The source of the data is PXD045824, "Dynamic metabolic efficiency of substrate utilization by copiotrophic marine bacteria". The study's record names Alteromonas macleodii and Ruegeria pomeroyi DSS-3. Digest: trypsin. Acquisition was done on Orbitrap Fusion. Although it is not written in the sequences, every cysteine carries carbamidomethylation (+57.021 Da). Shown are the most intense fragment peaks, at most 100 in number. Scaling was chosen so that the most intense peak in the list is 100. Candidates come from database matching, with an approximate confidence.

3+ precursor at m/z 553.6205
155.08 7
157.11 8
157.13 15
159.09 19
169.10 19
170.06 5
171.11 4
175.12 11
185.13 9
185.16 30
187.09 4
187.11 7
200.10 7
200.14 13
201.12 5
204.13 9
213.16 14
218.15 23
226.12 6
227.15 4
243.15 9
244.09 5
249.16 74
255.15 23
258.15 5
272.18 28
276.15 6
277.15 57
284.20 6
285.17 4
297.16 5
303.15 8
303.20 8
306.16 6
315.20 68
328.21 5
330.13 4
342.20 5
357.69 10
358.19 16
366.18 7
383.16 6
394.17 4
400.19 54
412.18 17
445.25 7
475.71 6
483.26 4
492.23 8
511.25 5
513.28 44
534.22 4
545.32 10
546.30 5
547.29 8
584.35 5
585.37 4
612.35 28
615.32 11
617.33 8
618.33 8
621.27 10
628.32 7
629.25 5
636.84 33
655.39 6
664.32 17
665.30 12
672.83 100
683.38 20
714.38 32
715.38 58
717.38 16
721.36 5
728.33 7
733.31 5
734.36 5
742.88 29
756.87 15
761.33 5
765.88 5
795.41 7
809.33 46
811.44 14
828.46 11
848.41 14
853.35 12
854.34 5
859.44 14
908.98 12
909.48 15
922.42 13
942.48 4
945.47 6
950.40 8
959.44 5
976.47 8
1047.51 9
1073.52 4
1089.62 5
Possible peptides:
1. RQDIVAQMMRDPAK, firm
Mods: none; Molecular formula: C68H119N23O21S2; Calculated mass: 1657.8392 Da; Mass error: +0.3 ppm; Backbone bonds with an ion: 12 of 13; Protein: NADH-quinone oxidoreductase subunit J (nuoJ, Q5LPT2); Position in protein: 174-187; Neutral mass: 1657.840 Da; Order not fixed by the main ion series: R1-Q2
Marked peaks:
y(2)-H2O	200.14
y(2)-NH3	201.12
y(2)	218.15
int. IVA	284.20
b(2)	285.17
y(3)	315.20
b(6) 2+	342.20
b(3)-NH3	383.16
b(3)	400.19
b(4)	513.28
int. MMRD	534.22
a(5)	584.35
b(5)	612.35
b(10) 2+	615.32
a(6)	655.39
b(11)-NH3 2+	664.32
b(11) 2+	672.83
b(6)	683.38
b(12) 2+	721.36
y(13)-H2O 2+	742.88
b(13) 2+	756.87
b(7)	811.44
y(7)	848.41
b(8)	942.48
y(8)-NH3	959.44
y(8)	976.47
y(9)	1047.51
b(9)	1073.52